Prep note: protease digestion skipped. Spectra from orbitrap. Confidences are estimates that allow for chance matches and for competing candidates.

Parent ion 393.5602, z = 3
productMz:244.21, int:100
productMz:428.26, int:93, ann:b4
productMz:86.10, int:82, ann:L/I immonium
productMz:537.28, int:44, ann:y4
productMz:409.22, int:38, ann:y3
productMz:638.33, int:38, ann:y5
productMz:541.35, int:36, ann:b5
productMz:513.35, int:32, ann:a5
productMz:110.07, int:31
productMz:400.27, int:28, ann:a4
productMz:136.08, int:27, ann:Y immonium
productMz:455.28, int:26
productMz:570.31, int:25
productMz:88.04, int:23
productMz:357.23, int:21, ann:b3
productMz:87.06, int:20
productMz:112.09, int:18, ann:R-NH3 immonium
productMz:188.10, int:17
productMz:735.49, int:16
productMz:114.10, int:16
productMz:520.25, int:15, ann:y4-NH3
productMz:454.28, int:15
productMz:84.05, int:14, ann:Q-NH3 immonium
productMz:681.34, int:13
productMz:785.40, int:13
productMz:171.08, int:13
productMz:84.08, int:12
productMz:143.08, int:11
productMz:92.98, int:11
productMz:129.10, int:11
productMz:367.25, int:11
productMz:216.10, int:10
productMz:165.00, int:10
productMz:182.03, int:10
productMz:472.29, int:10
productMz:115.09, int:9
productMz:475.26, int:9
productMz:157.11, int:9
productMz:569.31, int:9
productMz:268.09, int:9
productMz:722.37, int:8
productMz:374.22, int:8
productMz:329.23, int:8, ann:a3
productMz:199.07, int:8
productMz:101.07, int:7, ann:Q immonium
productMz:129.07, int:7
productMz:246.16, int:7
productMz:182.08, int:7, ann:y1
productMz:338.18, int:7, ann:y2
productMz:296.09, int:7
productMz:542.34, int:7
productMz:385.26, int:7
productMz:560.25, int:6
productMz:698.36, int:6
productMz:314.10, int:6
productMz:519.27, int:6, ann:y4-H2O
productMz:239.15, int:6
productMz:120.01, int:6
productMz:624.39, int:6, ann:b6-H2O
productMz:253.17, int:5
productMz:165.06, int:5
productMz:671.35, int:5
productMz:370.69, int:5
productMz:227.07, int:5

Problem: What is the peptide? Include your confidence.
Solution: RSIALTQARY
Reliability: 0.99

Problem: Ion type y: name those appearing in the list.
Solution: y1, y2, y3, y4 and y5.